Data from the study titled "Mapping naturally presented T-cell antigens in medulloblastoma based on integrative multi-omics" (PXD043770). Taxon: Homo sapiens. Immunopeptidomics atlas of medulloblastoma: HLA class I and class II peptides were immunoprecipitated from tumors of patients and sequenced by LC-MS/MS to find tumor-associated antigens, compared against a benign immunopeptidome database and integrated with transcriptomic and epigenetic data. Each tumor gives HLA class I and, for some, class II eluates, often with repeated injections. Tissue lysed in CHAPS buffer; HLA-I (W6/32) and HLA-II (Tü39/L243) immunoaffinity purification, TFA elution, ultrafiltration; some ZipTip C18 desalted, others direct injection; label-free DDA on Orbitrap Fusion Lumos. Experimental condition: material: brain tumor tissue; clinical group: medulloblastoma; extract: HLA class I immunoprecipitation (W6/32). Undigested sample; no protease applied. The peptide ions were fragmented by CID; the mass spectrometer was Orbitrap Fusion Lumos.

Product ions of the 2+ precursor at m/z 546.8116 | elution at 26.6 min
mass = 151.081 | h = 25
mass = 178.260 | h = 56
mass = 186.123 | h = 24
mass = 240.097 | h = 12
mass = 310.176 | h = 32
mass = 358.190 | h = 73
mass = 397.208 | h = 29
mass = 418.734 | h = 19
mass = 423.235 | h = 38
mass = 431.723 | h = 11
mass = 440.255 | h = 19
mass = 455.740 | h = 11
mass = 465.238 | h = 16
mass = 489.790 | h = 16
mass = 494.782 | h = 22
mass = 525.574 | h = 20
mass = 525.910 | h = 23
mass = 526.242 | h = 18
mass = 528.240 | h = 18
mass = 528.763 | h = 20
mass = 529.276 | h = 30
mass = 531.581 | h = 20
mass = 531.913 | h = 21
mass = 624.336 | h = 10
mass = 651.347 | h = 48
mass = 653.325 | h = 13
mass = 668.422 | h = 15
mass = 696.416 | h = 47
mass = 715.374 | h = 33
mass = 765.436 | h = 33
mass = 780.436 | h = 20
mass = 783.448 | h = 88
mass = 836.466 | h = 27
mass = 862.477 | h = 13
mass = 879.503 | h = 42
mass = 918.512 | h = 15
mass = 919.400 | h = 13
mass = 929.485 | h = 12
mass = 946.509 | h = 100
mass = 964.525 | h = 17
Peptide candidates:
  NVVRNISYK | 99%
Mods: none; Chemical formula: C48H81N15O14; Monoisotopic mass: 1091.6087 Da; Intensity explained: 46%; Cleavages seen: 7 of 8; Protein: Proteasome subunit beta type-9 (PSMB9, P28065); Organism: Homo sapiens; Precursor neutral mass: 1091.609 Da
Peak annotations: 186.123 = a2, 310.176 = y2, 397.208 = y3, 440.255 = y7²⁺, 489.790 = y8²⁺, 624.336 = y5, 668.422 = a6, 696.416 = b6, 765.436 = b7-H2O, 780.436 = y6, 783.448 = b7, 862.477 = y7-NH3, 879.503 = y7, 918.512 = a8, 929.485 = b8-NH3, 946.509 = b8